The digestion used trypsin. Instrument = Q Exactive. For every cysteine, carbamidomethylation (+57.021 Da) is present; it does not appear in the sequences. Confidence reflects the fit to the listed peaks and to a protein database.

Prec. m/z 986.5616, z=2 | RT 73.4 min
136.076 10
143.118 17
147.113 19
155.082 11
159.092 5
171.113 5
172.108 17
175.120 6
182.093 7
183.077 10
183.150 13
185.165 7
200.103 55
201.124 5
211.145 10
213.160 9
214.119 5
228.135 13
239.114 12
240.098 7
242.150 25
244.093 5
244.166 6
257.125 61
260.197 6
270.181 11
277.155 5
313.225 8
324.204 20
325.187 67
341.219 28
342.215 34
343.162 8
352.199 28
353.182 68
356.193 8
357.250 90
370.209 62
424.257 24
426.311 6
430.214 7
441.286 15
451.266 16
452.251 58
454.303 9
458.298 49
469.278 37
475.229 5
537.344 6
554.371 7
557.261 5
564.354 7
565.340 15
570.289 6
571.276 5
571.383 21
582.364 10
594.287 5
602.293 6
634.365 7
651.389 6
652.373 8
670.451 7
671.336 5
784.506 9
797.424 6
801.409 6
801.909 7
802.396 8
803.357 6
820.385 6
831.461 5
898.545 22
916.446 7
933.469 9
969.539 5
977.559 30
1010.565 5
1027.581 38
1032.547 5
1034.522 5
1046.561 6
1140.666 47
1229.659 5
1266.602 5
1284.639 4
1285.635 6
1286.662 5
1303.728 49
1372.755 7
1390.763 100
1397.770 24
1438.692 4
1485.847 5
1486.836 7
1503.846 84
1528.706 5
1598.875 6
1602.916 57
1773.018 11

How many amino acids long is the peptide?
18 amino acid residues.

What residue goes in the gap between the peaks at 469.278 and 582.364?
Gap of 113.086 observed, consistent with residue mass 113.084 for leucine or isoleucine (L/I).

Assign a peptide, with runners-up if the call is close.
QAGIVLSYLENNVLTPIK
Confidence: 0.99
Also possible: none in contention

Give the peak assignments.
- Y immonium, 136.076
- int. GI-CO, 143.118
- y1, 147.113
- int. GI, 171.113
- a2, 172.108
- b2-H2O, 182.093
- b2-NH3, 183.077
- int. PI-CO, 183.150
- int. IV-CO, 185.165
- b2, 200.103
- int. LS, 201.124
- int. PI, 211.145
- int. IV, 213.160
- int. NV, 214.119
- b3-H2O, 239.114
- b3-NH3, 240.098
- int. AGI, 242.150
- int. EN, 244.093
- b3, 257.125
- y2, 260.197
- int. GIV, 270.181
- int. YL, 277.155
- int. AGIV, 341.219
- a4, 342.215
- b4-H2O, 352.199
- b4-NH3, 353.182
- y3, 357.250
- b4, 370.209
- a5, 441.286
- b5-H2O, 451.266
- b5-NH3, 452.251
- y4, 458.298
- b5, 469.278
- a6, 554.371
- b6-H2O, 564.354
- b6-NH3, 565.340
- y5, 571.383
- b6, 582.364
- b7-H2O, 651.389
- y11^2, 652.373
- y6, 670.451
- y8, 898.545
- prec-H2O^2, 977.559
- y9, 1027.581
- y10, 1140.666
- b12-NH3, 1285.635
- y11, 1303.728
- y12-H2O, 1372.755
- y12, 1390.763
- y13-H2O, 1485.847
- y13-H2O iso1, 1486.836
- y13, 1503.846
- y14, 1602.916
- y16, 1773.018

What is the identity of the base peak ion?
The signal at m/z 1390.763 is annotated y12: the last 12 residues (SYLENNVLTPIK), charge 1+.

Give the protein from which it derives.
Fimbrial-type adhesion domain-containing protein (GPY51_07845, A0A6L9JKW0), residues 126 to 143.

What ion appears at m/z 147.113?
The m/z 147.113 peak is y1, meaning the last residue (K), charge 1+.